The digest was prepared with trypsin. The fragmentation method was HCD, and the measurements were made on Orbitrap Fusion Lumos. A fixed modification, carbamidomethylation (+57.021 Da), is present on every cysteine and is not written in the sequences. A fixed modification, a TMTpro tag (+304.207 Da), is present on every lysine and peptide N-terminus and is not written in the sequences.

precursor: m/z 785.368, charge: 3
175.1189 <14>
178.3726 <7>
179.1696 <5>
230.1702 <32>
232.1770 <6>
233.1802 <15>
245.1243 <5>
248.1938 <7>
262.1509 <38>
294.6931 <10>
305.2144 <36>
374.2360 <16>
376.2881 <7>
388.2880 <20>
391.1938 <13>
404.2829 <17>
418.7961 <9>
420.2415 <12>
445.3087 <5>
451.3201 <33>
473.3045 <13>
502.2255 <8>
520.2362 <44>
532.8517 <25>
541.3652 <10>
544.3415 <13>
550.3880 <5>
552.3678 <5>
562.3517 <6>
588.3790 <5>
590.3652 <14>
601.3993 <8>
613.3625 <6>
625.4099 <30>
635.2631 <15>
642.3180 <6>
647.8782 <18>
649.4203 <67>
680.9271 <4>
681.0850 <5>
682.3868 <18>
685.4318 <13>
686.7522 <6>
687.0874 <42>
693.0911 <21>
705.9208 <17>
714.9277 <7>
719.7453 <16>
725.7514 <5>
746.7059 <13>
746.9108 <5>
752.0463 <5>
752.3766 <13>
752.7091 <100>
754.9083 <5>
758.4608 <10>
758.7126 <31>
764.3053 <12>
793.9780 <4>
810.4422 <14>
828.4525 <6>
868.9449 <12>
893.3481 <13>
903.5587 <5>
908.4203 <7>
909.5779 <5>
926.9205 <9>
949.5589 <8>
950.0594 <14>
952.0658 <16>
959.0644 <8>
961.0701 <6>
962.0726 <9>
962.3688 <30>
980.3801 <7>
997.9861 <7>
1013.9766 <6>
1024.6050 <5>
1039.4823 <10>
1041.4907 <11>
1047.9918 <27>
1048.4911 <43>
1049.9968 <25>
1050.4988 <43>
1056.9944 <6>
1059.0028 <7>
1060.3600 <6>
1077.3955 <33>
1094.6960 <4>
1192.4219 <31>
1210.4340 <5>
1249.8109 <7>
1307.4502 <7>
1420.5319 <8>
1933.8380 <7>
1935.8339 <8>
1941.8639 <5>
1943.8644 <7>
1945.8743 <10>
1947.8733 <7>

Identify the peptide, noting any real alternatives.
VKLDDDS[Phospho]EEDEESR
Certainty: secure, 99%

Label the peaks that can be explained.
- y1, 175.12
- y2, 262.15
- y3, 391.19
- y4, 520.24
- y5, 635.26
- y6, 764.31
- y7, 893.35
- b1, 404.28
- b2++, 418.80
- b4++, 532.85
- b5++, 590.37
- b6++, 647.88
- y2-NH3, 245.12
- y4-H2O, 502.23
- y8-H3PO4, 962.37
- y9-H3PO4, 1077.40
- y10-H3PO4, 1192.42
- y11-H3PO4, 1307.45
- y12-H3PO4, 1420.53
- y13-H3PO4++, 926.92
- b7-H3PO4++, 682.39
- b8-H3PO4++, 746.91
- b10-H3PO4++, 868.94
- b12-H3PO4++, 997.99
- a1, 376.29
- precursor-H3PO4+++, 752.71
- whole tag, 305.21

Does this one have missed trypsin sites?
Yes; the enzyme missed 1, after K2.

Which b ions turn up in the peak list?
b1, b2, b4, b5 and b6.